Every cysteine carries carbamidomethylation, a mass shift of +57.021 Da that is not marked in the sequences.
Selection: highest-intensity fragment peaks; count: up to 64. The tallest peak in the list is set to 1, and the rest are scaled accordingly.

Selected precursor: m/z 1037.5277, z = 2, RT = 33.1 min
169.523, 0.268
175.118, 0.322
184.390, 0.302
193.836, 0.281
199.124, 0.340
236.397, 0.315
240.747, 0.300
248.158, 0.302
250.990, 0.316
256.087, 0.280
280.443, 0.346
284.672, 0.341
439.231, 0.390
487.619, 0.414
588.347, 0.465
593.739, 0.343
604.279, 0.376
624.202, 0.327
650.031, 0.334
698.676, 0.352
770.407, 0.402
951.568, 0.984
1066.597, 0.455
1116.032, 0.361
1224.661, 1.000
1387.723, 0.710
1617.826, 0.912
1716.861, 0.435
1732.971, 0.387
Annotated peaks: 175.12 -> y1 | 588.35 -> y6 | 951.57 -> y9 | 1066.60 -> y10 | 1224.66 -> y12 | 1387.72 -> y13 | 1617.83 -> y15 | 1716.86 -> y16 | 439.23 -> b4-H2O
Candidates:
- DNKVTEYSADHIIIATGAR (prob. 0.90)
Modified residues: none
Formula: C89H144N26O31
Calculated mass: 2073.0491 Da
Share of listed intensity explained: 46%
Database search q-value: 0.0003
Protein match: Dihydrolipoyl dehydrogenase (Fjoh_4676, A5FAU2)
Location: 126-144
Organism: Flavobacterium johnsoniae
Precursor neutral mass: 2073.041 Da

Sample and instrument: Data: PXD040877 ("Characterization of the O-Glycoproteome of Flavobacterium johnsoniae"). Sample origin: Flavobacterium johnsoniae UW101. Sample conditions: strain: UW101; extract: SDS-PAGE gel bands, trypsin digest. The enzyme used for digestion was trypsin. The instrument was Orbitrap Fusion Lumos.